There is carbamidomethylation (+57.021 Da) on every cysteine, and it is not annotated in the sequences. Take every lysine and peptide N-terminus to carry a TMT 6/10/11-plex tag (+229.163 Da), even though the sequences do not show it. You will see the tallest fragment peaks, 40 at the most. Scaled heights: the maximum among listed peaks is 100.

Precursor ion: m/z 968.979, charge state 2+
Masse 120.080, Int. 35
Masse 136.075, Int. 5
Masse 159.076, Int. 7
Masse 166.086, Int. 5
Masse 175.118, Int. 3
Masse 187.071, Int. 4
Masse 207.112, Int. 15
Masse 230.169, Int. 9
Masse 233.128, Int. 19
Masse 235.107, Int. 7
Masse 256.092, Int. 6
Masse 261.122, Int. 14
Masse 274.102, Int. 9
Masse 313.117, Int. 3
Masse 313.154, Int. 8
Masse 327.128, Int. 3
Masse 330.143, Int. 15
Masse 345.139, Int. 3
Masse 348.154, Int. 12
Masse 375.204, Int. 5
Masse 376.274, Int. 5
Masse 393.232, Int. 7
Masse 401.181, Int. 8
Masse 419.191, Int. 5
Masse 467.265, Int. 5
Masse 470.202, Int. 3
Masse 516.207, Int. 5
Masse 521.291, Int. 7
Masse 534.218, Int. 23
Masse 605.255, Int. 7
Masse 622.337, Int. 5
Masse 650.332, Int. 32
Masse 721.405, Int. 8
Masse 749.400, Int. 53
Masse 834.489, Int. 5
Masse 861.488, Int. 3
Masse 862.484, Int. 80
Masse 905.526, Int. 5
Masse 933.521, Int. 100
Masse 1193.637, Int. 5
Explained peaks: 933.52 -> b6; 862.48 -> b5; 749.40 -> b4; 120.08 -> F immonium; 650.33 -> b3; 534.22 -> internal PYSAD; 233.13 -> internal PY-28; 330.14 -> internal PYS-18; 207.11 -> internal SF-28; 261.12 -> internal PY; 348.15 -> internal PYS; 274.10 -> internal SAD; 230.17 -> intact tag; 313.15 -> y2; 721.41 -> a4; 393.23 -> b1; 521.29 -> b2; 605.26 -> internal PYSADA; 235.11 -> internal SF; 159.08 -> internal SA; 256.09 -> internal SAD-18; 1193.64 -> b8; 834.49 -> a5; 622.34 -> a3; 136.08 -> Y immonium; 905.53 -> a6; 166.09 -> y1; 419.19 -> internal APYS; 187.07 -> internal AD; 345.14 -> internal SADA
Candidates, best first:
  YQEVLAPYSADASFF [99%]
Modifications: only the fixed ones
Bonds covered: 9 of 14
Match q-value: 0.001
Order not fixed by the main ion series: P7-Y8, S9-S13

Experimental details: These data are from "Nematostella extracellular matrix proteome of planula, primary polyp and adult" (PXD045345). The sample under study is from Nematostella vectensis. Experimental condition: material: decellularized mesoglea (extracellular matrix). Proteolytic enzyme: trypsin. The mass spectrometer used for acquisition was Q Exactive.